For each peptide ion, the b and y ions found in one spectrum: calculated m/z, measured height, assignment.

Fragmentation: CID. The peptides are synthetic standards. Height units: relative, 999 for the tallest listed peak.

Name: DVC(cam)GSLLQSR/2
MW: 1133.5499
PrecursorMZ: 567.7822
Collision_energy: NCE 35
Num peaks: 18
175.1190 20 y1
215.1026 60 b2
262.1510 170 y2
375.1333 160 b3
390.2096 280 y3
432.1548 40 b4
460.7346 999 y8++
503.2936 330 y4
510.2688 50 y9++
519.1868 80 b5
616.3777 150 y5
632.2708 110 b6
703.4097 100 y6
745.3549 180 b7
760.4312 460 y7
873.4135 120 b8
920.4619 260 y8
960.4455 30 b9

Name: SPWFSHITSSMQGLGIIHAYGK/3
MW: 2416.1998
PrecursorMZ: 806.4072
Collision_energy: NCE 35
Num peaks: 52
344.6925 21 y6++
367.1976 104 y3
371.1714 62 b3
401.2345 31 y7++
429.7452 83 y8++
438.2347 146 y4
478.7349 21 b8++
486.2873 62 y9++
514.7980 114 y10++
518.2398 42 b4
565.7669 31 b10++
575.2936 312 y5
578.8273 31 y11++
605.2719 52 b5
631.2872 73 b11++
644.3475 62 y12++
687.8635 52 y13++
688.3777 520 y6
695.3165 156 b12++
723.8271 354 b13++
731.3796 73 y14++
742.3307 52 b6
780.3692 177 b14++
781.9034 271 y15++
808.8799 31 b15++
838.4454 146 y16++
855.4148 146 b7
858.4832 999 y8
865.4219 146 b16++
906.9749 239 y17++
921.9640 42 b17++
950.4909 468 y18++
956.4625 125 b8
971.5673 135 y9
990.4935 260 b18++
1024.0251 572 y19++
1026.0120 281 b19++
1028.5887 520 y10
1043.4945 62 b9
1107.5437 416 b20++
1117.0648 344 y20++
1130.5265 73 b10
1136.0544 94 b21++
1156.6473 104 y11
1261.5670 83 b11
1287.6877 10 y12
1374.7198 21 y13
1389.6256 62 b12
1446.6471 52 b13
1461.7518 10 y14
1559.7311 42 b14
1562.7996 10 y15

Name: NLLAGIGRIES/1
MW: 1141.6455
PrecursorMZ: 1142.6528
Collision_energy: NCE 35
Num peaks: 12
412.2554 10 b4
469.2769 20 b5
561.2991 30 y5
582.3610 30 b6
674.3832 20 y6
731.4046 70 y7
795.4835 250 b8
802.4418 50 y8
908.5676 60 b9
915.5258 60 y9
1028.6099 50 y10
1037.6102 999 b10

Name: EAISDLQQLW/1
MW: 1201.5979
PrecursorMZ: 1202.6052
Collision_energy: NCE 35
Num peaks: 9
516.2300 10 b5
574.2984 40 y4
629.3141 40 b6
687.3824 20 y5
757.3727 130 b7
885.4312 410 b8
889.4414 40 y7
998.5153 999 b9
1002.5255 40 y8